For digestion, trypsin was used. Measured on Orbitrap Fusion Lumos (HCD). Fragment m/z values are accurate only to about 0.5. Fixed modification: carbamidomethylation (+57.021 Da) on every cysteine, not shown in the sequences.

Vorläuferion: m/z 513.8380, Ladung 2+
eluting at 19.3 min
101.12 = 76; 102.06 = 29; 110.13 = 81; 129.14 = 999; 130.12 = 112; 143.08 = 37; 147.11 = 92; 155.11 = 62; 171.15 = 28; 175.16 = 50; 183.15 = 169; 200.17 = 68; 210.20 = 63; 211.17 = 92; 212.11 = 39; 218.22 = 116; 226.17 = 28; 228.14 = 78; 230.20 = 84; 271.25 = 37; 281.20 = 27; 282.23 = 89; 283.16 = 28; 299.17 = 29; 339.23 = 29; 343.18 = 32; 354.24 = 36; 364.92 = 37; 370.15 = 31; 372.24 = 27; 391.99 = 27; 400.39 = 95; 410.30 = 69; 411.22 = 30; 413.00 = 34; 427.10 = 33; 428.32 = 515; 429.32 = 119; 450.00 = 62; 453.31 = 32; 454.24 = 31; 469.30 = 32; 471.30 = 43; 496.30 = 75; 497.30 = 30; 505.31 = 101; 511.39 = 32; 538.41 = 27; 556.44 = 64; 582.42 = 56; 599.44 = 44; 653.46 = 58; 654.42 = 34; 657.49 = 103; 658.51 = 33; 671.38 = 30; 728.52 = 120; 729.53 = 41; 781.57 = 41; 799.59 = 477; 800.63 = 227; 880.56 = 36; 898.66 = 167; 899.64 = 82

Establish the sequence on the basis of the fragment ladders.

Precursor m/z 513.8380, charge 2+, neutral mass 1025.661 Da.

Reading from the C-terminal end, the y series starts at water plus a proton (19.018):
y1 147.11: +128.09 = K/Q
y2 218.22: +71.11 = A
y4 428.32: +210.10 = a gap that could be L/I + P
y5 556.44: +128.12 = K/Q
y6 657.49: +101.05 = T
y7 728.52: +71.03 = A
y8 799.59: +71.07 = A
y9 898.66: +99.07 = V
From: last y ion; to: whole peptide (MH+); difference: 128.01 = K/Q

b ladder as read from the N-terminus, with a proton (1.007) as the base:
b2 228.14: +227.13 = a gap that could be A + R, or K/Q + V, or L/I + N
b3 299.17: +71.03 = A
b5 471.30: +172.13 = a gap that could be A + T, or D + G
b6 599.44: +128.14 = K/Q

So far the sequence reads (K/Q)VAAT(K/Q)(210.10 Da)A(K/Q), with masses in place of the unread parts.

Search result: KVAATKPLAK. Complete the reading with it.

210.10: PL, 210.137 by calculation
Peptide mass: 1025.660 Da (calculated).

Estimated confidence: 0.99
Assigned peaks: {"129.14": "y1-H2O", "428.32": "y4", "799.59": "y8", "800.63": "y8 M+1", "898.66": "y9", "728.52": "y7", "429.32": "y4 M+1", "218.22": "y2", "657.49": "y6", "400.39": "y8 2+", "211.17": "b2-NH3", "147.11": "y1", "282.23": "b3-NH3", "899.64": "y9 M+1", "228.14": "b2", "101.12": "a1", "410.30": "y4-H2O", "556.44": "y5", "210.20": "b2-H2O", "582.42": "b6-NH3", "599.44": "b6", "471.30": "b5", "729.53": "y7 M+1", "271.25": "a3", "658.51": "y6 M+1", "453.31": "b5-H2O", "299.17": "b3", "538.41": "y5-H2O", "281.20": "b3-H2O"}